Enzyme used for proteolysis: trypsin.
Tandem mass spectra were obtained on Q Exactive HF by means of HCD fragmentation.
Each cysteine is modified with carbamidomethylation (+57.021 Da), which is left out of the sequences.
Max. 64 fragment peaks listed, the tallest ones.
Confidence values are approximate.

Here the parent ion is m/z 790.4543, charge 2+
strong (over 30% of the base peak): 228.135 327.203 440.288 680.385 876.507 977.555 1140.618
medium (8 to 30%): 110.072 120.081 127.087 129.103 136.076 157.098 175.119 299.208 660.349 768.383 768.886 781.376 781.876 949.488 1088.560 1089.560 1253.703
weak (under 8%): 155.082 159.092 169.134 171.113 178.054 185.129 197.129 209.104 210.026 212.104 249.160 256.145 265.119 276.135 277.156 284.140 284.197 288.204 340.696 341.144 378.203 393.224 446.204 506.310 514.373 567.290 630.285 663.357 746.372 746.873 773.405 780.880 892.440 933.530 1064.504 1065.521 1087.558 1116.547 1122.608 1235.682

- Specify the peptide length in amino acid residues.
  Length: 14 residues.

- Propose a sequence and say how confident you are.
  [+43.0058]-LAVLYTPVPGHTLR
Posterior probability: 90%

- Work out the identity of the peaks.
  * 110.072 = immonium H
* 127.087 = internal PG-28
* 129.103 = a1
* 136.076 = immonium Y
* 155.082 = internal PG
* 157.098 = b1
* 169.134 = internal PV-28
* 171.113 = internal AV
* 175.119 = y1
* 197.129 = internal PV
* 228.135 = b2
* 249.160 = internal LY-28
* 265.119 = internal YT
* 277.156 = internal LY
* 284.197 = internal AVL
* 288.204 = y2
* 299.208 = a3
* 327.203 = b3
* 378.203 = internal LYT
* 440.288 = b4
* 663.357 = y6-17
* 680.385 = y6
* 876.507 = y8
* 977.555 = y9
* 1122.608 = y10-18
* 1140.618 = y10
* 1235.682 = y11-18
* 1253.703 = y11